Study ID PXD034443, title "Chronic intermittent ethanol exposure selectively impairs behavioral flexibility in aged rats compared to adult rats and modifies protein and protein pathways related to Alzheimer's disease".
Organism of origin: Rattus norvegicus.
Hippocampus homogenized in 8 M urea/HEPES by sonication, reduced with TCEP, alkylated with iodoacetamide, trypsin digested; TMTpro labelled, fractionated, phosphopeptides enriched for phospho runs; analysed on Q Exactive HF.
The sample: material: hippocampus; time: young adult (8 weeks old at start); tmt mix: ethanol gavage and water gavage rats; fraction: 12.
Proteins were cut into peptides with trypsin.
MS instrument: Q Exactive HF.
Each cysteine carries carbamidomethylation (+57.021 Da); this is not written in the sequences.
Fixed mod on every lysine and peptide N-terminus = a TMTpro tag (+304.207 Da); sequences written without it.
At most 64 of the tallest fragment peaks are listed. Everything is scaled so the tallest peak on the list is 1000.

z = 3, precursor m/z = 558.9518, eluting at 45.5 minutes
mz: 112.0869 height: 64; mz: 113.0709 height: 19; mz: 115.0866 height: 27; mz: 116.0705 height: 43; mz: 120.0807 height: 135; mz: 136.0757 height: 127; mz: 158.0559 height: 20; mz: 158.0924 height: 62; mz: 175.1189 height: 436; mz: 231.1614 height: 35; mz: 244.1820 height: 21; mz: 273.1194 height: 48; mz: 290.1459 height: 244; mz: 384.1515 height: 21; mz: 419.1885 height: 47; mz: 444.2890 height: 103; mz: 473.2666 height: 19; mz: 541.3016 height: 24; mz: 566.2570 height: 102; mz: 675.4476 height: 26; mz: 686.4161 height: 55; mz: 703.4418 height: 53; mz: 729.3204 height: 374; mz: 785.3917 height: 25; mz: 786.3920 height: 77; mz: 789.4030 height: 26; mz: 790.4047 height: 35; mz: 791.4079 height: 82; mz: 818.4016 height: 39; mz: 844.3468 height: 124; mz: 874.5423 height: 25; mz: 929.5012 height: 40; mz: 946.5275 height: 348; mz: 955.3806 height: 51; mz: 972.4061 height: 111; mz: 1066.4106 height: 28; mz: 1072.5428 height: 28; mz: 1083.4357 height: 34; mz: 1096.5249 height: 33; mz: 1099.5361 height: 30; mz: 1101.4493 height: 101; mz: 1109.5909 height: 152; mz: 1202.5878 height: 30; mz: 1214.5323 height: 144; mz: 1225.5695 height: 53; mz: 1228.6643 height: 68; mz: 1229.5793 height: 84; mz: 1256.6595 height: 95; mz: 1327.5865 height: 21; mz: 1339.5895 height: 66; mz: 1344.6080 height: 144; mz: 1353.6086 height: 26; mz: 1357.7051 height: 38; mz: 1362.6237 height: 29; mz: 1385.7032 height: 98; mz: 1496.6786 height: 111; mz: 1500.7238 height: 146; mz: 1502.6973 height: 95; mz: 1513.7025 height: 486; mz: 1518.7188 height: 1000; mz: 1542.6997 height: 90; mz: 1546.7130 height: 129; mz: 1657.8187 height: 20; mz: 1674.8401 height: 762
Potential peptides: {"RIEQDYFEDR": 0.99}
Mods: only the fixed ones; Chemical formula: C67[13C]7H112N18[15N]2O24; Calculated monoisotopic mass: 1673.8334 Da; Mass error: +0.1 ppm; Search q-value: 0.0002; Neutral mass: 1673.834 Da
Assigned peaks:
112.0869	Imm-R-NH3
120.0807	Imm-F
136.0757	Imm-Y
158.0924	y(1)-NH3
175.1189	y(1)
231.1614	b(1)^2
273.1194	y(2)-NH3
290.1459	y(2)
419.1885	y(3)
566.2570	y(4)
675.4476	a(3)
686.4161	b(3)-NH3
703.4418	b(3)
729.3204	y(5)
844.3468	y(6)
929.5012	b(5)-NH3
946.5275	b(5)
955.3806	y(7)-NH3
972.4061	y(7)
1083.4357	y(8)-H2O
1101.4493	y(8)
1109.5909	b(6)
1214.5323	y(9)
1228.6643	a(7)
1256.6595	b(7)
1357.7051	a(8)
1385.7032	b(8)
1500.7238	b(9)
1674.8401	precursor